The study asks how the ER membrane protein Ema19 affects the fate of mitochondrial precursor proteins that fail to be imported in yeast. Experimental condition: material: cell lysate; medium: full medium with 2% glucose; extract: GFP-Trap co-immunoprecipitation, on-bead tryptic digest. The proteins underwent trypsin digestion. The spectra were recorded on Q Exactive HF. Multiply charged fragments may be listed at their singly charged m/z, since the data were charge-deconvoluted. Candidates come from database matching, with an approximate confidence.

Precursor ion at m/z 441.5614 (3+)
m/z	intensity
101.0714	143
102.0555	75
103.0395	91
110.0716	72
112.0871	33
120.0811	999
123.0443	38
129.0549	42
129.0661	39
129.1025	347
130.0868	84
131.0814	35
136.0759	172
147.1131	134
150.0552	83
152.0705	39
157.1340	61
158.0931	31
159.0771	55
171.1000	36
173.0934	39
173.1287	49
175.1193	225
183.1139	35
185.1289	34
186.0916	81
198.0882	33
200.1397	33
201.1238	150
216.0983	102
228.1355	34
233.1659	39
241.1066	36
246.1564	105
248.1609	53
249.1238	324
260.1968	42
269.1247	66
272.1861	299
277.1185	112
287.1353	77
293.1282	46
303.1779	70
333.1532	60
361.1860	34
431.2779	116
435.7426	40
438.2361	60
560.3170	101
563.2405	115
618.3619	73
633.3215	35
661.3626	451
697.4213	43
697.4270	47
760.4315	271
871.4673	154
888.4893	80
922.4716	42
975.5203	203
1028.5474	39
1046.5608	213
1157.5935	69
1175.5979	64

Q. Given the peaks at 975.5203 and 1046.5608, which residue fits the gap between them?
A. gap=71.0405; residue=alanine (A); residue mass=71.0371

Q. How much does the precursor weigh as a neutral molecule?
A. 1321.662 Da [(m/z − 1.00728) × 3].

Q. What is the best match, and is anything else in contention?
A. FEASQVTEKQR
Estimated probability: 99%

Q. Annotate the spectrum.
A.
| m/z | ion |
|---|---|
| 101.0714 | immonium Q |
| 102.0555 | immonium E |
| 112.0871 | immonium R-17 |
| 120.0811 | immonium F |
| 131.0814 | AS-28 internal |
| 158.0931 | y1-17 |
| 159.0771 | AS internal |
| 173.1287 | VT-28 internal |
| 175.1193 | y1 |
| 183.1139 | VT-18 internal |
| 198.0882 | SQ-18 internal |
| 200.1397 | QV-28 internal |
| 201.1238 | VT internal |
| 216.0983 | SQ internal |
| 228.1355 | QV internal |
| 249.1238 | a2 |
| 269.1247 | ASQ-18 internal |
| 277.1185 | b2 |
| 287.1353 | ASQ internal |
| 303.1779 | y2 |
| 435.7426 | y7-18^2 |
| 560.3170 | y4 |
| 563.2405 | b5 |
| 661.3626 | y5 |
| 760.4315 | y6 |
| 871.4673 | y7-17 |
| 888.4893 | y7 |
| 975.5203 | y8 |
| 1028.5474 | y9-18 |
| 1046.5608 | y9 |
| 1157.5935 | y10-18 |
| 1175.5979 | y10 |

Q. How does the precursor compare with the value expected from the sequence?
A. Expected m/z 441.5615; deviation -0.2 ppm.

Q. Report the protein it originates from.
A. Large ribosomal subunit protein uL29A (RPL35A, P0CX84, Saccharomyces cerevisiae), residues 95 to 105.